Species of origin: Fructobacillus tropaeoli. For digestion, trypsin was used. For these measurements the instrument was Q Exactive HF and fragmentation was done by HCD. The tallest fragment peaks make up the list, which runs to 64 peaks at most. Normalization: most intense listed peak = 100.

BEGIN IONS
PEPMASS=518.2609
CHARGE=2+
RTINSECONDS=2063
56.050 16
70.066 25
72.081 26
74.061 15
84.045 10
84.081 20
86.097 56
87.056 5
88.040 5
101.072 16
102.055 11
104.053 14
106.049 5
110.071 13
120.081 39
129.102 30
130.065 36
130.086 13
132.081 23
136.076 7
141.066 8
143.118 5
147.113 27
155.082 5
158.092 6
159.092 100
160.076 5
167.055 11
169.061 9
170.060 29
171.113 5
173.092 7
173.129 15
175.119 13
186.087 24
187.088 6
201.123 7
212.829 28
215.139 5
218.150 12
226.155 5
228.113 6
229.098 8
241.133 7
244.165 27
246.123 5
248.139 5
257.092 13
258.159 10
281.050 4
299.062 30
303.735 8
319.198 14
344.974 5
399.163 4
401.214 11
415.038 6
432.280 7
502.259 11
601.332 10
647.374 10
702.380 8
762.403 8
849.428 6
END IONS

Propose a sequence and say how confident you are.
WSDGSALTAK (confidence 0.99)

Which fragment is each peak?
y1 +K 147.11
y2 +A 218.15
y3 +T 319.20
y4 +L 432.28
y7 +GSA 647.37
y8 +D 762.40
y9 +S 849.43
y1-H2O 129.10
y1-NH3 130.09
y2-NH3 201.12
a2 246.12
imm T 74.06
imm K-NH3 84.08
imm L/I 86.10
imm D 88.04
imm W 159.09

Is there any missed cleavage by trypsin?
None present.